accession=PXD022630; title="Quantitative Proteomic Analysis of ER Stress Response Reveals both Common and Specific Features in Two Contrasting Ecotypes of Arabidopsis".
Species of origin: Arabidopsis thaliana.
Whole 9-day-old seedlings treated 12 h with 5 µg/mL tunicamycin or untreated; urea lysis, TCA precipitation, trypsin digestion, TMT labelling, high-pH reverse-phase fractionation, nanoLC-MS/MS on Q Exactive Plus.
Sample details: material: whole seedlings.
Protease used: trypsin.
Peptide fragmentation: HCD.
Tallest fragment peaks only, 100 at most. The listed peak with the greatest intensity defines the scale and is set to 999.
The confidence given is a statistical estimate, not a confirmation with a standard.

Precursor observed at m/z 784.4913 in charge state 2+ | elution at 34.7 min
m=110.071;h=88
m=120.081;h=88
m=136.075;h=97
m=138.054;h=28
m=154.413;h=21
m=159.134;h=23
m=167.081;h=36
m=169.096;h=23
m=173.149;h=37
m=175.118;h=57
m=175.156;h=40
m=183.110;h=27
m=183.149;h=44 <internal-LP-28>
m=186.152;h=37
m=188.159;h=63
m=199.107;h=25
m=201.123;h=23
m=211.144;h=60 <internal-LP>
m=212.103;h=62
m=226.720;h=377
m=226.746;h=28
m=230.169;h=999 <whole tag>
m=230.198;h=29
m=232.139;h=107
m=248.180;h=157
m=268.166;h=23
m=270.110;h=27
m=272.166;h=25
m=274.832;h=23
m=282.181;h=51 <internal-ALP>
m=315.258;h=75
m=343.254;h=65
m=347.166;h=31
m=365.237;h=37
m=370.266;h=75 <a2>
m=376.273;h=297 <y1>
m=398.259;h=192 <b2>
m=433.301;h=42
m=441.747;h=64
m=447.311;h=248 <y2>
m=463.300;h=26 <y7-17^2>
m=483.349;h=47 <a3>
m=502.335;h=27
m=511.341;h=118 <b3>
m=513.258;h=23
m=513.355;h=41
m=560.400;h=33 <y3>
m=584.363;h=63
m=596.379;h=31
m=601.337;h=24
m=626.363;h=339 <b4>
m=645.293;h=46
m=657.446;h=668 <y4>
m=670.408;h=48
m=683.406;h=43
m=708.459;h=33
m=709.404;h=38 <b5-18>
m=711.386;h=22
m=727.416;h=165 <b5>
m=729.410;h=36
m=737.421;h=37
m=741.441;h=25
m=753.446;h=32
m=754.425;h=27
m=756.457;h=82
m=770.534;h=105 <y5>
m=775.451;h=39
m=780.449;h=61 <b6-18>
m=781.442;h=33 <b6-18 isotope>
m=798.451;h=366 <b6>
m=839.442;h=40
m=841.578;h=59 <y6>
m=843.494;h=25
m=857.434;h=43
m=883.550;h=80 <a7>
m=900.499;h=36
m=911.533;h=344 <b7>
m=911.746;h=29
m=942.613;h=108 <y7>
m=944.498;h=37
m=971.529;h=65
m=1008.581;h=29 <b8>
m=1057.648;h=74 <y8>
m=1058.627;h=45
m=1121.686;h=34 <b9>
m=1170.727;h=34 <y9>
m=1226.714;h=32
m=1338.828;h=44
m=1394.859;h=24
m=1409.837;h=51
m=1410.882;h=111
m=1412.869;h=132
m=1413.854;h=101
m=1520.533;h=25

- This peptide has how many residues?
  11 residues in total.

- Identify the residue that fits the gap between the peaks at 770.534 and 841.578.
  The gap equals 71.044 and corresponds to alanine (A), which has a residue mass of 71.037.

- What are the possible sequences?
  [TMT6plex]-PALDTALPIAK[TMT6plex] (99%)

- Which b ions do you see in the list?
  b2, b3, b4, b5, b6, b7, b8 and b9.

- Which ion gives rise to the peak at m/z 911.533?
  At m/z 911.533: b7, corresponding to the first 7 residues (PALDTAL), charge 1+.

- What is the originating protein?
  Calcium sensing receptor, chloroplastic (CAS, Q9FN48), residues 104 to 114; it is shared, with other genes numbering 2.